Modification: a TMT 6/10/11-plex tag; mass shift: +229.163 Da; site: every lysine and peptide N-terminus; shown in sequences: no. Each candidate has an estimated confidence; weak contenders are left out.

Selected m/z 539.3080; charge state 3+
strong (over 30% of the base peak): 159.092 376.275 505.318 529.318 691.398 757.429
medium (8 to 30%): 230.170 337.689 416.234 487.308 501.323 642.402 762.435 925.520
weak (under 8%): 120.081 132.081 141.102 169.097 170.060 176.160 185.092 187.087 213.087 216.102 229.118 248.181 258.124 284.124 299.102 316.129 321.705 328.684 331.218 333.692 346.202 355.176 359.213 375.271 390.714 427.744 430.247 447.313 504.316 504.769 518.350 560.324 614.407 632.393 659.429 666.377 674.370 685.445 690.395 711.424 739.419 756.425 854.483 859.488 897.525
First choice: EGLLDPAWEK 0.99
Modified residues: only the fixed ones
Chemical formula: C69[13C]8H120N14[15N]2O21
Calculated mass: 1614.9023 Da
Mass error: -0.1 ppm
Organism: Drosophila melanogaster
Fragment assignments: internal PA-CO = 141.10; imm(W) = 159.09; internal PA = 169.10; internal DP-CO = 185.09; internal DP = 213.09; internal LD = 229.12; intact tag = 230.17; internal AW = 258.12; internal DPA = 284.12; internal WE = 316.13; a1 = 331.22; y3-NH3++ = 337.69; y3++ = 346.20; internal PAW = 355.18; b1 = 359.21; y1 = 376.28; b2 = 416.23; y5++ = 430.25; y2-H2O = 487.31; a3 = 501.32; y2 = 505.32; b3 = 529.32; a4 = 614.41; b4 = 642.40; y3-NH3 = 674.37; y3 = 691.40; b5-H2O = 739.42; b5 = 757.43; y4 = 762.44; b6 = 854.48; y5 = 859.49; a7 = 897.53; b7 = 925.52

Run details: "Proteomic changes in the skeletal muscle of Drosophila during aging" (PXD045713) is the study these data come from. Sample origin: Drosophila melanogaster. The sample: run type: fraction series; strain: w1118; material: thorax (skeletal muscle), male; mixed conditions: age 1 week and 8 weeks; fraction: 14. The enzyme used for digestion was trypsin. These are HCD spectra acquired on Orbitrap Fusion.